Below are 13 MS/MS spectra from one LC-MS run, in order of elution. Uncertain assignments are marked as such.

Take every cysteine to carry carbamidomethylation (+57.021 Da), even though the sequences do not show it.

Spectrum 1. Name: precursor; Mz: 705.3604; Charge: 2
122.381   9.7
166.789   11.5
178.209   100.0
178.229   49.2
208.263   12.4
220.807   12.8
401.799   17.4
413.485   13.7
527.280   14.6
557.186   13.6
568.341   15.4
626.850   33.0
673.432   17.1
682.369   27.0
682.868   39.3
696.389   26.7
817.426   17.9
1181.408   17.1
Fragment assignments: no assignments
ID: unidentified

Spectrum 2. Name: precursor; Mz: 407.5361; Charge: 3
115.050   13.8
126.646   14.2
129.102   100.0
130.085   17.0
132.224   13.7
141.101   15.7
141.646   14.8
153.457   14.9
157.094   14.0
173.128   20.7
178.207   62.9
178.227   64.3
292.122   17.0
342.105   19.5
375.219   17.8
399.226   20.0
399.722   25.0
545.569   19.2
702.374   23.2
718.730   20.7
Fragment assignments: no assignments
ID: no peptide assigned

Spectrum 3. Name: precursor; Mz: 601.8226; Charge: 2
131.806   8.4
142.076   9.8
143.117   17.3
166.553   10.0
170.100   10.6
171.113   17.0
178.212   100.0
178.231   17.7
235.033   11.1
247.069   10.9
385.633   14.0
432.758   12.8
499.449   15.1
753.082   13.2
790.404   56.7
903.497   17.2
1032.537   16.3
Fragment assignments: 790.404 [y6]; 903.497 [y7 +I]; 1032.537 [y8 +E]; 171.113 [b2 +AV]; 143.117 [a2]
ID: AVEIEEQTKR - 85%; or another sequence or form - 15%

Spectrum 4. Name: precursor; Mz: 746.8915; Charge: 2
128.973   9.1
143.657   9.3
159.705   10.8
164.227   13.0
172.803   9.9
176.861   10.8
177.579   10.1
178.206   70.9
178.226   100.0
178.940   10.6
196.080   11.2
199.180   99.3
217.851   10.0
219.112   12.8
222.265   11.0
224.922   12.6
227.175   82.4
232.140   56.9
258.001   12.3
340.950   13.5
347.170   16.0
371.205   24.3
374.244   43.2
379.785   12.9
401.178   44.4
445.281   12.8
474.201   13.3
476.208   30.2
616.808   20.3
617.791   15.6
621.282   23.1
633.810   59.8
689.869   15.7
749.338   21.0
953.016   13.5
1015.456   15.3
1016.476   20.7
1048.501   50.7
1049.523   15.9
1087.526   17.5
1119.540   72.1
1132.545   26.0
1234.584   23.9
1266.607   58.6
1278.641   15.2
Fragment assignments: no assignments
ID: no peptide assigned

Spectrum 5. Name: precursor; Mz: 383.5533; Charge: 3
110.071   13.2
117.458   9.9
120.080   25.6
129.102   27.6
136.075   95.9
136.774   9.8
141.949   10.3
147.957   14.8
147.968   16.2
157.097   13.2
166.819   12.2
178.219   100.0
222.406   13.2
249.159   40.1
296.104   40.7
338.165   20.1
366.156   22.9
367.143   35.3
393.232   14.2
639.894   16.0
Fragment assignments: no assignments
ID: no confident match

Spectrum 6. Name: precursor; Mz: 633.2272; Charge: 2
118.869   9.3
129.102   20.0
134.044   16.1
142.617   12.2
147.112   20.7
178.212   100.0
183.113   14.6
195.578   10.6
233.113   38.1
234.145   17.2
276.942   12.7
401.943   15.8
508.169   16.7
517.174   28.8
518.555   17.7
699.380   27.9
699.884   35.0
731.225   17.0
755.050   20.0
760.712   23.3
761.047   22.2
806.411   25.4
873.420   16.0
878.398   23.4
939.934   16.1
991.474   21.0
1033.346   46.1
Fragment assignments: no assignments
ID: unassigned

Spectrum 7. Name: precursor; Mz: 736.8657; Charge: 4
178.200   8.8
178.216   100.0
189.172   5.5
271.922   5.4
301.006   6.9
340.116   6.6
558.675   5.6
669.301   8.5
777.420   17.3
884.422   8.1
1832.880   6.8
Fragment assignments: 777.420 [y6]; 669.301 [b11++]
ID: MEHVQADHELFLQAFEK[+114.0429]PTQIYR - 60%; or another sequence or form - 40%

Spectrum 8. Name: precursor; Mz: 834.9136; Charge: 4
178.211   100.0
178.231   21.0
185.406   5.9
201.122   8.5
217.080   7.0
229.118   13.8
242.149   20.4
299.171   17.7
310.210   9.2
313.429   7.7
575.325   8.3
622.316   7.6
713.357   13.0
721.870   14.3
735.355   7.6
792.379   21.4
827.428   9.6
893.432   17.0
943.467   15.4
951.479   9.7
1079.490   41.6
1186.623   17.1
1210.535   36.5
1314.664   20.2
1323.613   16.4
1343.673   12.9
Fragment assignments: no assignments
ID: unknown

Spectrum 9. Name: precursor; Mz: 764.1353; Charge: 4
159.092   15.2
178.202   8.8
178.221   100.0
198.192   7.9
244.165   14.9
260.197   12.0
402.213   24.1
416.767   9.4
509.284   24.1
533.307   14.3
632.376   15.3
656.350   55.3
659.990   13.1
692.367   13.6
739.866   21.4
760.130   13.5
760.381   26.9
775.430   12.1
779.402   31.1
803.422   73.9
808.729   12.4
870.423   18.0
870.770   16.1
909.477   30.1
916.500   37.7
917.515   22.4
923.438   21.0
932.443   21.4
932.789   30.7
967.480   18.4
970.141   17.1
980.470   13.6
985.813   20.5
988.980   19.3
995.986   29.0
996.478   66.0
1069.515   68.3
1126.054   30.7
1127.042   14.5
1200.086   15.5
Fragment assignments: no assignments
ID: unknown

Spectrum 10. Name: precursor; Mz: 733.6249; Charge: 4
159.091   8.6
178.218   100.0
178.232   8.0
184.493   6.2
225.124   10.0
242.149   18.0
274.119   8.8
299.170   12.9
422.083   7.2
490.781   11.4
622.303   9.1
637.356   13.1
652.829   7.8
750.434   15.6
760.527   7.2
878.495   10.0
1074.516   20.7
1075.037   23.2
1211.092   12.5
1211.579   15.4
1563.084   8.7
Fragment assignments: no assignments
ID: no confident match

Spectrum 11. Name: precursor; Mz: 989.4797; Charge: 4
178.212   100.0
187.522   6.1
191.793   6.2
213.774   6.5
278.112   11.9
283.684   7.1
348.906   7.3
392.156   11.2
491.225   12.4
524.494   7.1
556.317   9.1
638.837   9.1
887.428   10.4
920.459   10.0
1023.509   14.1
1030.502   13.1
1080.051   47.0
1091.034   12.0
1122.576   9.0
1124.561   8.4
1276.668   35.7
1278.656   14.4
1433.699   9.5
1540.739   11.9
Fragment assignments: no assignments
ID: no confident match

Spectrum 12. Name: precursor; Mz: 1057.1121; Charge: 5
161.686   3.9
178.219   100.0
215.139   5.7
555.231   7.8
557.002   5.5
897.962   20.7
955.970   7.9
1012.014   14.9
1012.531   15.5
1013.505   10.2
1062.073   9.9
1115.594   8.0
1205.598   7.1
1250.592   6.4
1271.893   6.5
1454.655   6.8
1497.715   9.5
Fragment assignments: no assignments
ID: unknown

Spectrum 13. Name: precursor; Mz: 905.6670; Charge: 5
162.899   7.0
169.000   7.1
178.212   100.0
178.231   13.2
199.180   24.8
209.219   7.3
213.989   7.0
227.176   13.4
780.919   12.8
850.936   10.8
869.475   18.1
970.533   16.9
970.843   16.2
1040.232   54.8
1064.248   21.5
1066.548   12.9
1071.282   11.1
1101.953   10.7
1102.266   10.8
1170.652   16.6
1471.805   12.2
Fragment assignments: no assignments
ID: unknown

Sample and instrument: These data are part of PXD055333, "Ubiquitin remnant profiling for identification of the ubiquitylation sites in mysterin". The sample derives from Homo sapiens. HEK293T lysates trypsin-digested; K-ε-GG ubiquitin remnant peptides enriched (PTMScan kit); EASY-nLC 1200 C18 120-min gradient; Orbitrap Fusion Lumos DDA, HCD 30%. Sample details: strain: HEK293T; material: cells; genotype: mysterin RING finger and RZ finger mutant (H4014N/H4509A) overexpression; extract: K-ε-GG ubiquitin remnant peptide enrichment. Proteolytic enzyme: trypsin. Run on Orbitrap Fusion Lumos, fragmented with HCD.